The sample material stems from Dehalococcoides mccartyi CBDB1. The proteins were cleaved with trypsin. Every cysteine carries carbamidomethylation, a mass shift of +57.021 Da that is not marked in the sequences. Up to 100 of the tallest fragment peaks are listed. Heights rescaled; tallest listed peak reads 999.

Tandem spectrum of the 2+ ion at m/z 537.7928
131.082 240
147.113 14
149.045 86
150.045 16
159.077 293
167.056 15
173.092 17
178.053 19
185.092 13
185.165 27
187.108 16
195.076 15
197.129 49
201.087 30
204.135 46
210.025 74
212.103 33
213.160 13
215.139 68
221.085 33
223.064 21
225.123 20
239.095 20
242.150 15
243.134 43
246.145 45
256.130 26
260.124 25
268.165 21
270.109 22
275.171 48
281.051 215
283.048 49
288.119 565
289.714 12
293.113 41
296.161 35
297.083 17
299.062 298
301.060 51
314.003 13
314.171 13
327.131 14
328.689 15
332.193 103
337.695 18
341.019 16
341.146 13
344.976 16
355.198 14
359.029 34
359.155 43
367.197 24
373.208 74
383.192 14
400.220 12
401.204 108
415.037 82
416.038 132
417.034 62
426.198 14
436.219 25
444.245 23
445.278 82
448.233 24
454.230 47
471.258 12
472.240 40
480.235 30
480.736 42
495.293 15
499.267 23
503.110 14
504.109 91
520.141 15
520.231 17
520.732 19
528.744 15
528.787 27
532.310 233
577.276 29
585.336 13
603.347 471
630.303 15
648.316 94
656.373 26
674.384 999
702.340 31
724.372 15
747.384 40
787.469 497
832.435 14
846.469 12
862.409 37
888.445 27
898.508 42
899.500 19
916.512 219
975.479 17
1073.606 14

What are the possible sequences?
{"SAEIAASLGAGK": "99%"}

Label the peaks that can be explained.
y1 = 147.113 | y2 = 204.135 | y3 = 275.171 | y4 = 332.193 | y5 = 445.278 | y6 = 532.310 | y7 = 603.347 | y8 = 674.384 | y8^2+ = 337.695 | y9 = 787.469 | y10 = 916.512 | b2 = 159.077 | b3 = 288.119 | b4 = 401.204 | b5 = 472.240 | y2-NH3 = 187.108 | y7-H2O = 585.336 | y8-H2O = 656.373 | y8-H2O^2+ = 328.689 | y10-H2O = 898.508 | b3-H2O = 270.109 | b4-H2O = 383.192 | b5-H2O = 454.230 | a2 = 131.082 | a3 = 260.124 | a4 = 373.208 | a5 = 444.245 | prec-H2O^2+ = 528.787 | int AE-CO = 173.092 | int AE = 201.087 | int EI-CO = 215.139 | int EI-H2O = 225.123 | int LGA = 242.150 | int EI = 243.134 | int AEI-H2O = 296.161 | int AEI = 314.171
Probable co-eluting peptide: NPDVAELCR, 2+, precursor 537.26. Ions: b2 = 212.103 | b3 = 327.131 | b4 = 426.198 | y3 = 448.233 | y4 = 577.276 | y5 = 648.316 | y6 = 747.384 | y7 = 862.409